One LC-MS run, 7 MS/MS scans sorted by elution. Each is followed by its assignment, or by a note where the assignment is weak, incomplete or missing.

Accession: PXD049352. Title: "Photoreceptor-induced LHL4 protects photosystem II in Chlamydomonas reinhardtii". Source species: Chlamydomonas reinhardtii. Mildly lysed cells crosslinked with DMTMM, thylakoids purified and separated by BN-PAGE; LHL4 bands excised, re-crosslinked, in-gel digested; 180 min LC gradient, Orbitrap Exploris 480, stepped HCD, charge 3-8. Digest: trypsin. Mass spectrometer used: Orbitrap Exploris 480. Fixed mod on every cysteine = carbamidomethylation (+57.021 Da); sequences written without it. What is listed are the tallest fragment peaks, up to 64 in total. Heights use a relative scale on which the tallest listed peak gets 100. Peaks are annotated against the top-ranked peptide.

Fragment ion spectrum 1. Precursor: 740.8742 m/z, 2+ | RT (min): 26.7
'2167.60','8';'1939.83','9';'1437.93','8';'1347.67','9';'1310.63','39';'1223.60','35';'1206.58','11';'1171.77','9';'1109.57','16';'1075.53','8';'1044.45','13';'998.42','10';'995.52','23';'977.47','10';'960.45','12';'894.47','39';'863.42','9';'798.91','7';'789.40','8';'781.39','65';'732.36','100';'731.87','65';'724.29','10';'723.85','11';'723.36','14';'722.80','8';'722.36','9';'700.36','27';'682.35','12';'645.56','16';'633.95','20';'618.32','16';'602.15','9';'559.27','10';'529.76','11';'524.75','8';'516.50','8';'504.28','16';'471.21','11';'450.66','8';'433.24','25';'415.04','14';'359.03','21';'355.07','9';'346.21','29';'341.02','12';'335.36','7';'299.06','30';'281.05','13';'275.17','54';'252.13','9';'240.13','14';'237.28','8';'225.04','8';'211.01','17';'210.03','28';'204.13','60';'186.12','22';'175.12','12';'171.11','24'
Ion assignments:
ion	m/z
b1	171.11
y2-H2O	186.12
y2	204.13
b2-H2O	240.13
y3	275.17
y4	346.21
y5	433.24
y6	504.28
b9^2	524.75
b10-H2O^2	559.27
y7	618.32
b6-H2O	682.35
b6	700.36
precursor-H2O^2	731.87
precursor-NH3^2	732.36
y8	781.39
b7	863.42
y9	894.47
b8-NH3	960.45
b8	977.47
y10	995.52
y11	1109.57
b11	1206.58
y12	1223.60
y13	1310.63
Best hit: [Acetyl]-KSNNTIYNASAAGK
Posterior probability: 0.90
Molecular formula: C62H101N19O23
Calculated monoisotopic mass: 1479.7318 Da
Precursor error: +1.4 ppm
Species: Chlamydomonas reinhardtii

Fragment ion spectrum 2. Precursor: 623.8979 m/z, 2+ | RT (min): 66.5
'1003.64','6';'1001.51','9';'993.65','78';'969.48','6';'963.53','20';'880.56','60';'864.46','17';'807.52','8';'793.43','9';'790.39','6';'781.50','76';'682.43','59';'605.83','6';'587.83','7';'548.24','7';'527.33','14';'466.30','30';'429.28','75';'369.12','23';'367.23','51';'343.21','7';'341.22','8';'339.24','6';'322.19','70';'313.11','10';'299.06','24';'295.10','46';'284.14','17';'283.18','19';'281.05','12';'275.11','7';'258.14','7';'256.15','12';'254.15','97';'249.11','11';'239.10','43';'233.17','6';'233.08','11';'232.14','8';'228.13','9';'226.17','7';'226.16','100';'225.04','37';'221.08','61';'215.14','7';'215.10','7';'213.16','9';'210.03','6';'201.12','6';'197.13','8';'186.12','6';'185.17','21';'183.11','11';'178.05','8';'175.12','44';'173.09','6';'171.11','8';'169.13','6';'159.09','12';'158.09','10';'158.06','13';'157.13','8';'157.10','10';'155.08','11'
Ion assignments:
ion	m/z
int GP	155.08
int VG	157.10
int PV-CO	169.13
int LV-CO	185.17
int GK	186.12
int PV	197.13
int LV	213.16
a2	226.16
b2	254.15
int PGK	283.18
a3	339.24
b3	367.23
y4	429.28
b4	466.30
y7	682.43
y8	781.50
y9	880.56
y10	993.65
Best hit: [Delta:H(2)C(2)]-NILVVGPVPGKK
Posterior probability: 0.35
Other contenders: other (prob. 0.65)

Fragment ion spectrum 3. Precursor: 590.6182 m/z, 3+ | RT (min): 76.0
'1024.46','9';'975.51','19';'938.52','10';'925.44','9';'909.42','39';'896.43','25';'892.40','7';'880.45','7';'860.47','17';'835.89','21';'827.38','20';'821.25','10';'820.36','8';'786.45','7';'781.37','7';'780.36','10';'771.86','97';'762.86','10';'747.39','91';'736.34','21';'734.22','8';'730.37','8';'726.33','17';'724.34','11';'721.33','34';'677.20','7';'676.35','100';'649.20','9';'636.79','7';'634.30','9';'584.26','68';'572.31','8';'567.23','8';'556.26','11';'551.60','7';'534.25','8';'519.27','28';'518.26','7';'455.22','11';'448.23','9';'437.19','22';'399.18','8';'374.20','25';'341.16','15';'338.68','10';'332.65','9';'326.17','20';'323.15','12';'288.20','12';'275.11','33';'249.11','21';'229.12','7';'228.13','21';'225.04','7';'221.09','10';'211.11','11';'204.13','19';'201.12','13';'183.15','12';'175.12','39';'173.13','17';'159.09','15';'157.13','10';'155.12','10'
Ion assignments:
ion	m/z
imm(W)	159.09
y1	175.12
b2-NH3	211.11
b2	228.13
y3	448.23
y4	519.27
y5	634.30
y6	721.33
y14^2	736.34
y15-H2O^2	762.86
y15^2	771.86
y16-NH3^2	827.38
y16^2	835.89
Best hit: VQASLAEGASLSDAWSR, carrying a sodium ion in place of a proton (+21.982 Da) at an undetermined site
Posterior probability: 0.90
Species: Chlamydomonas reinhardtii

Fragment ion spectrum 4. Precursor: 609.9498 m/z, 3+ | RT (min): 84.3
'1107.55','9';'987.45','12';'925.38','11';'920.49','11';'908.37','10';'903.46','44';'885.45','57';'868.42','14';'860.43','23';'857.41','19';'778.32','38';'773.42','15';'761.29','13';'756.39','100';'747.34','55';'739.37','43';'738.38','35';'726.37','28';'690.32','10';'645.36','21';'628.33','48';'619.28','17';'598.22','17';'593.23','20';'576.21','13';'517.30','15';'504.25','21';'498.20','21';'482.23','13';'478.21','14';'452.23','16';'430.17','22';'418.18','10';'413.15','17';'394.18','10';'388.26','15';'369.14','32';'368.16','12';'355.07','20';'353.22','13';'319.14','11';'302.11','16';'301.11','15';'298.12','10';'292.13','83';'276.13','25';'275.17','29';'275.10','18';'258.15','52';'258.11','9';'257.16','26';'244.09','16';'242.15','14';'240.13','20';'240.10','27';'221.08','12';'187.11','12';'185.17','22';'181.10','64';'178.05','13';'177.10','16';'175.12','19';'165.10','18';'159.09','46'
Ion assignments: no assignments
Best hit: no reliable match

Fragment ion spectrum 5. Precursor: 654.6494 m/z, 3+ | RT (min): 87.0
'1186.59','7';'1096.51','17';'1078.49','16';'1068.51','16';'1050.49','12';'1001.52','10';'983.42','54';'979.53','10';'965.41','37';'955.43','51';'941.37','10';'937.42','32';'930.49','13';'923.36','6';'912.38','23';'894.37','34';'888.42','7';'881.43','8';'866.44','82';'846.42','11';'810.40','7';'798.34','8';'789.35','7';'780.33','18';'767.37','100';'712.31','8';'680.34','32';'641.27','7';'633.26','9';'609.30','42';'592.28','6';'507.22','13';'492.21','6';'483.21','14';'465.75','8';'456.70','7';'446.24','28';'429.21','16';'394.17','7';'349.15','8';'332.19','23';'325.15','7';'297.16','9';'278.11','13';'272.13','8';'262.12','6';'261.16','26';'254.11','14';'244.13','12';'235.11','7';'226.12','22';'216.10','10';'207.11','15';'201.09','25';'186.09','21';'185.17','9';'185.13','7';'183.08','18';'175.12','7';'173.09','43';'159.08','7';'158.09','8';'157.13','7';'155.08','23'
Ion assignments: no assignments
Best hit: none found

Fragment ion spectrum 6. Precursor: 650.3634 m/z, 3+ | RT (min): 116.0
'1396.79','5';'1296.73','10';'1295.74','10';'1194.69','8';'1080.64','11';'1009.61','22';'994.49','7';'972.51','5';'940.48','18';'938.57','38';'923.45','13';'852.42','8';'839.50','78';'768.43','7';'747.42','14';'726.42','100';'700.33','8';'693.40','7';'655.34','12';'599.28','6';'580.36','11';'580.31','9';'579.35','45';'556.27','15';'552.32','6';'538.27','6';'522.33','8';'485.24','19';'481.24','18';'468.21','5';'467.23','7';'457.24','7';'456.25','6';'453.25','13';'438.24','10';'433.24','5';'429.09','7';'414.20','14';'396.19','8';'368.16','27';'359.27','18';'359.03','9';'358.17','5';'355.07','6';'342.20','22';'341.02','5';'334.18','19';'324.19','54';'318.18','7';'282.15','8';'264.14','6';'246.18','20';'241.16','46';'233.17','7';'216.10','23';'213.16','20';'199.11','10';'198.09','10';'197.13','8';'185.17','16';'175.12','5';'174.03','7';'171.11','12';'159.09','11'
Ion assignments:
ion	m/z
int AV	171.11
int TN-H2O	198.09
int PT	199.11
a2	213.16
int TN	216.10
b2	241.16
y2	246.18
int IFG	318.18
b3-H2O	324.19
int GYL	334.18
b3	342.20
int TNAA	358.17
y3	359.27
int FGY	368.16
int TNPT	414.20
int GYLV	433.24
b4-H2O	438.24
b4	456.25
int IFGY	481.24
int PTTNA	485.24
y4	522.33
int PTTNAA	556.27
y5	579.35
y6	726.42
y14^2	747.42
y7	839.50
b8-NH3	852.42
b9-NH3	923.45
y8	938.57
b9	940.48
b10-NH3	994.49
y9	1009.61
y10	1080.64
y11	1194.69
y12	1295.74
y13	1396.79
Best hit: [Formyl]-VITNPTTNAAVIFGYLVK
Posterior probability: 0.75
Other contenders: other (prob. 0.25)

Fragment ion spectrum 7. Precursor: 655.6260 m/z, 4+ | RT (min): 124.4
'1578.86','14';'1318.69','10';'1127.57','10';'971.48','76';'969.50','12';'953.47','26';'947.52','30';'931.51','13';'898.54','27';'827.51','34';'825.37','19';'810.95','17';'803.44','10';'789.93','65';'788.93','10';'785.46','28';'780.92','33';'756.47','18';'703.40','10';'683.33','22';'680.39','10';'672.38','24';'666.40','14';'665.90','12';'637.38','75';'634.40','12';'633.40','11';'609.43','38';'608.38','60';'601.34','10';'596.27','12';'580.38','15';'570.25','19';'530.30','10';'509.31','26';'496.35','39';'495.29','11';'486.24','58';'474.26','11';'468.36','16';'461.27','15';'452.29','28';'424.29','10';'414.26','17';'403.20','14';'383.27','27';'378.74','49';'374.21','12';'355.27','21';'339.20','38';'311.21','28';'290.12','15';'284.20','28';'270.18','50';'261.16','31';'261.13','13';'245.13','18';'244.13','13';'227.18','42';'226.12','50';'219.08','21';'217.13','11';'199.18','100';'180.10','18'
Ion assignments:
ion	m/z
a2	199.18
int PAG	226.12
b2	227.18
y2-NH3	244.13
y2	261.16
int LGV	270.18
b3	284.20
int M[Oxidation]AA	290.12
int AAVP	339.20
a4	355.27
int LLM[Oxidation]	374.21
b4	383.27
int LM[Oxidation]AA	403.20
int PAGLI	452.29
y4	461.27
a5	468.36
y8^2	486.24
b5	496.35
y5-H2O	596.27
b6	609.43
b7	756.47
b8	827.51
b9	898.54
y8-H2O	953.47
y8	971.48
Best hit: LLGVLLM[Oxidation]AAVPAGLITVPFIESINK plus an aluminium ion in place of three protons (+23.958 Da), site not determined
Posterior probability: 0.40
Other contenders: other (prob. 0.60)